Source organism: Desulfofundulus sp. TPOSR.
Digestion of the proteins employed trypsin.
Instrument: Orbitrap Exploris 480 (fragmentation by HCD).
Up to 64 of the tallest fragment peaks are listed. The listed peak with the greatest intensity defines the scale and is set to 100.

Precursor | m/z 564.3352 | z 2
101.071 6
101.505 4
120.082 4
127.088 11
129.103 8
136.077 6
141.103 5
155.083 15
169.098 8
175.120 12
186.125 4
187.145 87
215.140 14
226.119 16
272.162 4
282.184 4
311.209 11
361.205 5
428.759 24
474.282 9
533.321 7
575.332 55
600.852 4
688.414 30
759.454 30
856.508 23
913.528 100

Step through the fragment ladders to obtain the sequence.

A precursor at m/z 564.3352 with charge 2+ means a neutral mass of 1126.656 Da.

Reading the y ions from the C-terminus, with water plus a proton (19.018) as the start:
y1 175.120: +156.102 = R
y2 361.205: +186.085 = W
y3 474.282: +113.077 = L/I
y4 575.332: +101.050 = T
y5 688.414: +113.082 = L/I
y6 759.454: +71.040 = A
y7 856.508: +97.054 = P
y8 913.528: +57.020 = G
From the last y ion up to MH+: 214.14 = a mass that would fit L/I + T

The b-ion series, read from the N-terminus, with a start of 1.007 (one proton):
b2 215.140: +214.133 = a mass that would fit L/I + T
b3 272.162: +57.022 = G

Combined: [gap 214.133]GPALTLWR. These steps give only the mass of each gap. Leu and Ile weigh the same, so both are written L.

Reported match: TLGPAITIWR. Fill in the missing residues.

214.133: TL, 214.132 by calculation
Total: 1126.650 Da calculated, 1126.656 Da from the precursor.

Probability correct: 0.99
Matched peaks:
913.528	y(8)
187.145	a(2)
575.332	y(4)
688.414	y(5)
759.454	y(6)
428.759	y(7)++
856.508	y(7)
226.119	internal-GPA
155.083	internal-GP
215.140	b(2)
175.120	y(1)
127.088	internal-GP-CO
474.282	y(3)
169.098	internal-PA
361.205	y(2)
141.103	internal-PA-CO
272.162	b(3)
282.184	internal-PAI